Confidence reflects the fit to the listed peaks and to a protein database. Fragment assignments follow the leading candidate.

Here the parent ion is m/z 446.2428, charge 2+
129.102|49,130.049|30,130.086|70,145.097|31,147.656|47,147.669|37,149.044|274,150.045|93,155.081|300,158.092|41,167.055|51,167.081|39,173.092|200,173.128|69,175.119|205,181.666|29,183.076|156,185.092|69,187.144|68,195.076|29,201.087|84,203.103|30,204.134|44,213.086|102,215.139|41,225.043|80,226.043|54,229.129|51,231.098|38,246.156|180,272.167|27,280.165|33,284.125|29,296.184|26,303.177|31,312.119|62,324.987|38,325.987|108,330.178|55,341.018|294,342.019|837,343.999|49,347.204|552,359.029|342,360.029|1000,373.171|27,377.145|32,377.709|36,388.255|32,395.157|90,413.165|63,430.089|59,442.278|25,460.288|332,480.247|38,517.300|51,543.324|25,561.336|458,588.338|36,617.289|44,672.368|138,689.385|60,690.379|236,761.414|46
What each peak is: 204.13 y2+ +GK | 388.26 y4+ +AL | 517.30 y5+ +E | 588.34 y6+ +A | 689.39 y7+ +T | 203.10 b2+ +TT | 129.10 y1-H2O+ | 130.09 y1-NH3+ | 185.09 b2-H2O+
Potential peptides:
* TTTAEALGK	90%
Modified residues: none; Molecular formula: C37H66N10O15; Mass error: +0.2 ppm; Protein's organism: Mycobacterium tuberculosis; Precursor neutral mass: 890.471 Da
Probable second peptide in the scan: EAETLTAR, charge 2, m/z 445.73; its peaks: 175.12 y1+ | 201.09 b2+ | 246.16 y2+ | 347.20 y3+ | 460.29 y4+ | 561.34 y5+ | 690.38 y6+ | 761.41 y7+

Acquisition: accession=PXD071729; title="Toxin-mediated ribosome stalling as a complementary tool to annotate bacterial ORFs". The specimen is from Mycobacterium tuberculosis H37Rv. Proteins were digested with trypsin. Instrument for these spectra: Orbitrap Eclipse.